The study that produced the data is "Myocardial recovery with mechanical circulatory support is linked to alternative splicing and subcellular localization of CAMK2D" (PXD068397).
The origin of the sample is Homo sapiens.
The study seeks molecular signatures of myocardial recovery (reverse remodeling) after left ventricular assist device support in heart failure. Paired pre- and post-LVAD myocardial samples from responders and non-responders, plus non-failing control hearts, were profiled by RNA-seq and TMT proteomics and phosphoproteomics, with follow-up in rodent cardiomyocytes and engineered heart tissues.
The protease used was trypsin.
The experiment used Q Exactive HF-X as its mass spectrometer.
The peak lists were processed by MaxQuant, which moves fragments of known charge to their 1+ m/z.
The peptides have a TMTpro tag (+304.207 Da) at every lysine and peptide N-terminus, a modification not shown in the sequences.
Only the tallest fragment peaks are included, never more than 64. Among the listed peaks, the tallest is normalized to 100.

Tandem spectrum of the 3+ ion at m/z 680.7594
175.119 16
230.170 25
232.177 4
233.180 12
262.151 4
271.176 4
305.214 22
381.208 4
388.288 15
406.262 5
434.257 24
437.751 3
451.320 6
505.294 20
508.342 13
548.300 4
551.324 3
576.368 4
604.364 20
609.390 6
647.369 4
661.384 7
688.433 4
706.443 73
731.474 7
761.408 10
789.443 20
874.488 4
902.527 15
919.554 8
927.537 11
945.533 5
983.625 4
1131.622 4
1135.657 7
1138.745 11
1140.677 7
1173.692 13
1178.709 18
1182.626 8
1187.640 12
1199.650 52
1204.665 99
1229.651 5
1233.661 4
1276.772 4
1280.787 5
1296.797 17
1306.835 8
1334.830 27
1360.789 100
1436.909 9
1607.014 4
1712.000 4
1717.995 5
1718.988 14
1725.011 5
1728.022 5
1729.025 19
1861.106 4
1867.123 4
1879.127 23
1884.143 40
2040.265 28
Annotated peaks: y1 +K 451.320, y2 +G 508.342, y3 +T 609.390, y4 +P 706.443, y5 +K 1138.745, y8 +GQL 1436.909, y10 +AV 1607.014, b1 +E 434.257, b2 +A 505.294, b3 +V 604.364, b4 +G 661.384, b5 +Q 789.443, b6 +L 902.527, b7 +K 1334.830, y4-18 688.433, a1 406.262, a3 576.368, a7 1306.835, p 2040.265, int. GQLK 731.474, whole tag 305.214
Peptide matches:
1. EAVGQLKPTGK, probability 0.99
PTMs: only the fixed ones | Elemental formula: C73[13C]21H161N17[15N]6O25 | Calculated monoisotopic mass: 2039.2561 Da | Error: +0.2 ppm | Bonds covered: 10 of 10 | Source protein: Nestin (NES, P48681) | Precursor neutral mass: 2039.256 Da